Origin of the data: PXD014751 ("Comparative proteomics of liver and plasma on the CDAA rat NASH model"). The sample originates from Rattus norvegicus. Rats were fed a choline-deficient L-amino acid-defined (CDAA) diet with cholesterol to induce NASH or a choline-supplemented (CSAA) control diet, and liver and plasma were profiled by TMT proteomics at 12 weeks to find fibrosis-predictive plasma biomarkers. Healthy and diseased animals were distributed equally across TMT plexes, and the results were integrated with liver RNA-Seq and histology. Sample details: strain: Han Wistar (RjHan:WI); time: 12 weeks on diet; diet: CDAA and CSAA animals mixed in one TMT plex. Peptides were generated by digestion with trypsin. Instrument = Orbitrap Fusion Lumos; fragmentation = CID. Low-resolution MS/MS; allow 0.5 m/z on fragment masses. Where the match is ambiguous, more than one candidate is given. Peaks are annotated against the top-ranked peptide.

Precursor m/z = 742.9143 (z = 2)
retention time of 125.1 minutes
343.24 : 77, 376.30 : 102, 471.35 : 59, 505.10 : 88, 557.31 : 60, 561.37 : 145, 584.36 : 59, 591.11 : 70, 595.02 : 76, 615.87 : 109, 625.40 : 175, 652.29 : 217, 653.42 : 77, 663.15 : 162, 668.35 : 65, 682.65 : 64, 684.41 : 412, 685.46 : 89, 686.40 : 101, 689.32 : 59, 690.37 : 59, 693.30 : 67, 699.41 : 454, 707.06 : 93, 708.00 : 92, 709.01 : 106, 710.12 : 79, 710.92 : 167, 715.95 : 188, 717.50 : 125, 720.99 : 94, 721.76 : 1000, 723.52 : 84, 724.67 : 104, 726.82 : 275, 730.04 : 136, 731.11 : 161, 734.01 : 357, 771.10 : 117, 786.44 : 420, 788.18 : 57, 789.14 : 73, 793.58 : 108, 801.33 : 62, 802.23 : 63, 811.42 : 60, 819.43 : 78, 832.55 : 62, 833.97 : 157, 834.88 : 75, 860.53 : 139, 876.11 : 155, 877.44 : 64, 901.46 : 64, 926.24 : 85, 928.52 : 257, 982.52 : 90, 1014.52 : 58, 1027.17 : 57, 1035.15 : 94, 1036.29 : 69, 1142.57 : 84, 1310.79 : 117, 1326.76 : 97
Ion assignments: {"b4": 699.41, "y7": 786.44, "p-H2O 2+": 734.01, "b6": 928.52, "b10": 1310.79, "y10": 1142.57, "b1": 343.24, "y6-NH3": 668.35, "y8": 901.46, "y5": 557.31, "b3": 584.36, "b2": 471.35, "y9": 1014.52}
Ranked matches:
* (+229.16)-LQLDTQPAVDR [firm, 99%]
Modifications: a TMT 6/10/11-plex tag on the N-terminus | Formula: C61[13C]4H110N17[15N]O21 | Mass error: -3.8 ppm | Cleavages seen: 6 of 10 | Observed mass: 1483.814 Da | Specificity: one end was not made by the enzyme | Order not shown by the fragments: T5-Q6, P7-D10